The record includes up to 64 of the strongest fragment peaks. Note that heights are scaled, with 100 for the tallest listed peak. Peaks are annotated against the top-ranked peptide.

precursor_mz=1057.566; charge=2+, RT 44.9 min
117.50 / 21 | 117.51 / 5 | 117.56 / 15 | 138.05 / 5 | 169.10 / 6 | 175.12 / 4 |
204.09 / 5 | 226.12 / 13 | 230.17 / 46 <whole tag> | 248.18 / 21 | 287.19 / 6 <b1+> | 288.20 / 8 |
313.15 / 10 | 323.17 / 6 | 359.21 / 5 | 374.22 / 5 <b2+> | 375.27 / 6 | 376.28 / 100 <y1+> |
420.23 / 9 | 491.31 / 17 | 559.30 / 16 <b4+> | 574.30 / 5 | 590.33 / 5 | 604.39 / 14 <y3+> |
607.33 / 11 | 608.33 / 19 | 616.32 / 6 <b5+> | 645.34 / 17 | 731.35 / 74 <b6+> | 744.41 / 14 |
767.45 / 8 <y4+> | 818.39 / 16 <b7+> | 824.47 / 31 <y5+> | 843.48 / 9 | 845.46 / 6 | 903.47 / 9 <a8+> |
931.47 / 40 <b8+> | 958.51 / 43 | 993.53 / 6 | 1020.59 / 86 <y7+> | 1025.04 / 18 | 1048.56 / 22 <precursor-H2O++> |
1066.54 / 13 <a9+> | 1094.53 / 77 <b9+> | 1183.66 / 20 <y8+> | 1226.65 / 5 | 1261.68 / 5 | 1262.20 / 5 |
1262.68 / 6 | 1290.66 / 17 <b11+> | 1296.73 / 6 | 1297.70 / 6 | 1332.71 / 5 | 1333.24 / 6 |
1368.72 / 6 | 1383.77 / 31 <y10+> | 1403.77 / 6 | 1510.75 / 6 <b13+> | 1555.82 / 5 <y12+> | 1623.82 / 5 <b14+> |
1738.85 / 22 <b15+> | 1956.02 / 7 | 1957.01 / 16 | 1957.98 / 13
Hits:
1. (tmt)-GSGQGDSLYPVGYLDK(tmt), probability 99%
Modifications: a TMT 6/10/11-plex tag on the N-terminus and a TMT 6/10/11-plex tag on K16; Formula: C89[13C]8H150N20[15N]2O30; Order taken from the database: G3-Q4, P10-V11

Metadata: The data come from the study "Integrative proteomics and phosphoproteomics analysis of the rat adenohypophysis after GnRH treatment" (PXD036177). The sample derives from Rattus norvegicus. Experimental condition: material: adenohypophysis; multiplexed conditions: negative control and GnRH (gonadorelin) treated. For digestion, trypsin was used. These are HCD spectra acquired on Q Exactive HF.